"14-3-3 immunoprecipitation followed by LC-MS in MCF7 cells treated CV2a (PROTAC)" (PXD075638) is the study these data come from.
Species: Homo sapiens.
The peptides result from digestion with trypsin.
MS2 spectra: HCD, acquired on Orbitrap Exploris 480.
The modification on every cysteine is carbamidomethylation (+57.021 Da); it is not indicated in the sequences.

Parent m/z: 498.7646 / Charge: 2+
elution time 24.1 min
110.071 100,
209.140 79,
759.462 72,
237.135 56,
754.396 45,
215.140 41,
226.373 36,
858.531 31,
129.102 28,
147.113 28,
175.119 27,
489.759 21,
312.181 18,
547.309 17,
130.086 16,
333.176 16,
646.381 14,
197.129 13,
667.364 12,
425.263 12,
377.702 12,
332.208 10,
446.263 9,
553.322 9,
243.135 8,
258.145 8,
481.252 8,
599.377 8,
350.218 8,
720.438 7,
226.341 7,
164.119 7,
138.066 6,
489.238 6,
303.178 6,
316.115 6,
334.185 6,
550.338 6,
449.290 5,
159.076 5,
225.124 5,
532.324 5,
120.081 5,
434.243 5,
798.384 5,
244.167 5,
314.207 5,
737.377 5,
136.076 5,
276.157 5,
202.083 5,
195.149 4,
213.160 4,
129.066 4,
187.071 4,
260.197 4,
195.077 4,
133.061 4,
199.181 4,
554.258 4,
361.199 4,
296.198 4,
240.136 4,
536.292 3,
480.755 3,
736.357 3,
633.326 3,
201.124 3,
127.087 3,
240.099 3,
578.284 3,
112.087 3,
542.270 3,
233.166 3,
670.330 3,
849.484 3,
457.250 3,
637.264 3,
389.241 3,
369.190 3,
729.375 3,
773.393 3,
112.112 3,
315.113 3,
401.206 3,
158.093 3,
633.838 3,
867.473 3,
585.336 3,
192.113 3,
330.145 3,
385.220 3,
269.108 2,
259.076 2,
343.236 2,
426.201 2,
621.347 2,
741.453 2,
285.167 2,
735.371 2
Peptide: ELSNQLHR
Match probability: 99%
Formula: C41H69N15O14 | Intensity explained: 34% | Taxon: Homo sapiens | Termini: one end was not made by the enzyme
Assigned peaks: imm H 110.071 | imm R-NH3 112.087 | y1-NH3 158.093 | y1 175.119 | a2 215.140 | b2-H2O 225.124 | b2 243.135 | y2 312.181 | y5++ 334.185 | y6-NH3++ 369.190 | y6++ 377.702 | y3 425.263 | b4-H2O 426.201 | y7++ 434.243 | prec-H2O++ 489.759 | y4-NH3 536.292 | y4 553.322 | b5-H2O 554.258 | y5 667.364 | y6-NH3 737.377 | y6 754.396 | y7 867.473